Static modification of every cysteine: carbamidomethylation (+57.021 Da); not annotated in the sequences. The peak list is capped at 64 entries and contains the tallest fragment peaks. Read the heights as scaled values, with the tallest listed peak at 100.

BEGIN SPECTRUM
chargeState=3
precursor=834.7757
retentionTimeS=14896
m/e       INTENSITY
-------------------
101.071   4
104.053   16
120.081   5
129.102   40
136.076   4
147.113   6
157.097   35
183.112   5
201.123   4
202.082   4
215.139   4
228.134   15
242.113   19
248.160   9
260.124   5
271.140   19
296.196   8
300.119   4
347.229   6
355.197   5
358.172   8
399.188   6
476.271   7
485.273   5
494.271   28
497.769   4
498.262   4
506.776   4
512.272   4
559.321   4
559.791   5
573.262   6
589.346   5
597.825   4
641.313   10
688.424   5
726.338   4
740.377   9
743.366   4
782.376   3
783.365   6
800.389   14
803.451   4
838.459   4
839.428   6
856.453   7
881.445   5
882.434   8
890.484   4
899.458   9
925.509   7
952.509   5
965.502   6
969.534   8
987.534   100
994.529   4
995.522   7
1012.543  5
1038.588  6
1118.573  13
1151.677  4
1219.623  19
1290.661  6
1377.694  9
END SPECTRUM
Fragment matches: y1 = 147.113, y2 = 248.160, y3 = 347.229, y4 = 476.271, y6 = 688.424, y7 = 803.451, y8 = 890.484, y9 = 987.534, y9^2 = 494.271, y10 = 1118.573, y10^2 = 559.791, y11 = 1219.623, y12 = 1290.661, y13 = 1377.694, b1 = 157.097, b2 = 271.140, b3 = 358.172, b5 = 573.262, b7 = 800.389, b8 = 899.458, b9 = 1012.543, b7-H2O = 782.376, b7-NH3 = 783.365, b8-H2O = 881.445, b8-NH3 = 882.434, b9-H2O = 994.529, b9-NH3 = 995.522, a1 = 129.102, int(LS-H2O) = 183.112, int(LS) = 201.123, int(NS) = 202.082, int(QV) = 228.134, int(SAT-H2O) = 242.113, int(SAT) = 260.124, int(PSD) = 300.119, int(PSDV) = 399.188, int(PSDVL) = 512.272, int(PSDVLE) = 641.313, imm. Q = 101.071, imm. M = 104.053
Top candidate: [+43.0058]-LNSNTQVVLLSATMPSDVLEVTK - very strong
Formula: C107H184N28O38S; Error: +0.2 ppm; Backbone bonds with an ion: 19 of 22; Protein match: Eukaryotic initiation factor 4A-I (EIF4A1, P60842); Position in protein: 203-225; Taxon: Homo sapiens; Precursor neutral mass: 2501.305 Da; Order not fixed by the main ion series: N4-T5, Q6-V7, V18-L19

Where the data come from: Sample source (organism): Homo sapiens. Enzyme: trypsin. MS2 fragmentation method: HCD.